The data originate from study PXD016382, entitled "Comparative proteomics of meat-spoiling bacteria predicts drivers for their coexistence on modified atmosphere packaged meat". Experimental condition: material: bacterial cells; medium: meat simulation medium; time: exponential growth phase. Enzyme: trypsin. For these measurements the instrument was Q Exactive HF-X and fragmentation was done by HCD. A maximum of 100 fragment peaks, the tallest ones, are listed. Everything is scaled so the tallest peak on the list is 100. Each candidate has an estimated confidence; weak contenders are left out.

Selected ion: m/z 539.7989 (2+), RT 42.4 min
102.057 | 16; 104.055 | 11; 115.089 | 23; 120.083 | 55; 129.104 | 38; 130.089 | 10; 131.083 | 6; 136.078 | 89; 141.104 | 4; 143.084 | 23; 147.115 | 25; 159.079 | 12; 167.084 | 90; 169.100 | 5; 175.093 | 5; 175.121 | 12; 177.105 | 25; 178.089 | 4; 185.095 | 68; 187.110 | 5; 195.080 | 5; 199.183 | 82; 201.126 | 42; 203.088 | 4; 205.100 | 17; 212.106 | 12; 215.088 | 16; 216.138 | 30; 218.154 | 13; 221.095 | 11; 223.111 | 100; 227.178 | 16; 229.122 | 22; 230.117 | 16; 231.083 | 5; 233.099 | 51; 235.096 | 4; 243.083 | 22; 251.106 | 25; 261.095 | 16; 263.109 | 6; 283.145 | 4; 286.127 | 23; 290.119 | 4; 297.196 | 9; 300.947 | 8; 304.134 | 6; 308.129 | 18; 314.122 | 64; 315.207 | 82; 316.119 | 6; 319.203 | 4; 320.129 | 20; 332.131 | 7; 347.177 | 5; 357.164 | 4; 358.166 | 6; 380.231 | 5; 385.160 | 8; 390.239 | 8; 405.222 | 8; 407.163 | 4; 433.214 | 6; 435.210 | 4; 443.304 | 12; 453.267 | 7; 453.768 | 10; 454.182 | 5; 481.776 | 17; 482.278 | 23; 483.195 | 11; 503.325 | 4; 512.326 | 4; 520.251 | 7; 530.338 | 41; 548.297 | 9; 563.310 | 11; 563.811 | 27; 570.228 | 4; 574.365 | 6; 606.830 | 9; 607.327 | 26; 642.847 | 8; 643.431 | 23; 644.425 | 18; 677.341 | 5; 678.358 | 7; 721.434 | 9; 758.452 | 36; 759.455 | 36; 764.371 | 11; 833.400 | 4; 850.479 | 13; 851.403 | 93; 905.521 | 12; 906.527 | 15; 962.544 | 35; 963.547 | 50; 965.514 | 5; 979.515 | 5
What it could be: {"VEEFALAATK": "90%"}
Calculated mass: 1077.5706 Da
Precursor error: +11.7 ppm
Share of listed intensity explained: 13%
Fragment annotation:
120.083 F immonium
201.126 a2
129.104 y1-H2O
147.115 y1
229.122 b2
102.057 E immonium
850.479 y8
130.089 y1-NH3
721.434 y7
390.239 y4
574.365 y6
358.166 b3
979.515 y9
503.325 y5
319.203 y3
Likely interfering peptide: EMAASYGFDISKPAK, 3+, precursor 538.94. Ions: y2 218.154, b2 261.095, y3 315.207, b3 332.131, y4 443.304, y5 530.338, y7 758.452, y8 905.521, y9 962.544